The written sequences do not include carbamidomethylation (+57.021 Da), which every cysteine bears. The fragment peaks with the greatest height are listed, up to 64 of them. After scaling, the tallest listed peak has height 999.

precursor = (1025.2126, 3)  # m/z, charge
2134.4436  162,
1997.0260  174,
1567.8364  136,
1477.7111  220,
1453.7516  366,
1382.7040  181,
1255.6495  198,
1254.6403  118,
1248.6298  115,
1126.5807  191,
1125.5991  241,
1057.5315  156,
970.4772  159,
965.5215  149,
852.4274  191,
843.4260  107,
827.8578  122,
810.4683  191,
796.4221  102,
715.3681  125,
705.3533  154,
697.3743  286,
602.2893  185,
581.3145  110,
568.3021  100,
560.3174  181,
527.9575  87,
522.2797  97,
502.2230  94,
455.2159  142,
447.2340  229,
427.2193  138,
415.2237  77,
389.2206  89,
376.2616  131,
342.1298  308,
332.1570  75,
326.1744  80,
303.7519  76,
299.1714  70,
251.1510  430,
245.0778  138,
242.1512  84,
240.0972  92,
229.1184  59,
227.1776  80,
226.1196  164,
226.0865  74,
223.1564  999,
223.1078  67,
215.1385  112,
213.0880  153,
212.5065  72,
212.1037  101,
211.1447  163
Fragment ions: internal-IP = 211.14 | internal-PD = 213.09 | internal-LT = 215.14 | a2 = 223.16 | internal-LL = 227.18 | internal-EV = 229.12 | internal-QI = 242.15 | internal-DE = 245.08 | b2 = 251.15 | internal-IPD = 326.17 | internal-PDE = 342.13 | y4 = 447.23 | internal-IPDE = 455.22 | y5 = 560.32 | b10-H2O^2 = 581.31 | y6 = 697.37 | b6 = 705.35 | internal-PDEIFL = 715.37 | y7 = 810.47 | b7 = 852.43 | b8 = 965.52 | y10 = 1125.60 | b22-H2O^2 = 1248.63 | y11 = 1254.64 | y12 = 1382.70 | y13 = 1453.75
Putative IDs:
* HIPDEIFLLTAEQIAQEVSELHLSQGR: 0.90
PTMs: none | Elemental formula: C136H217N37O44 | Theoretical neutral mass: 3072.5880 Da | Intensity explained: 60% | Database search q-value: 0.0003 | Protein match: Malic enzyme (ME3, H0V442) | Protein positions: 507-533 | Species: Cavia porcellus | Stretches of unproven order: H1-I2, P3-I6, L9-I14, V18-E20, S24-R27

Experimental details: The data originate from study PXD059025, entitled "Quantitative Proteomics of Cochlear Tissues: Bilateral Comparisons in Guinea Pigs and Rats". The study covers Rattus norvegicus and Cavia porcellus. Sample conditions: run type: fraction series; material: cochlea (whole tissue); health: healthy; extract: SDS-PAGE in-gel trypsin digest; fraction: gel slice 4. Enzymatic digestion was performed using trypsin. Spectra were recorded on Q Exactive using HCD fragmentation.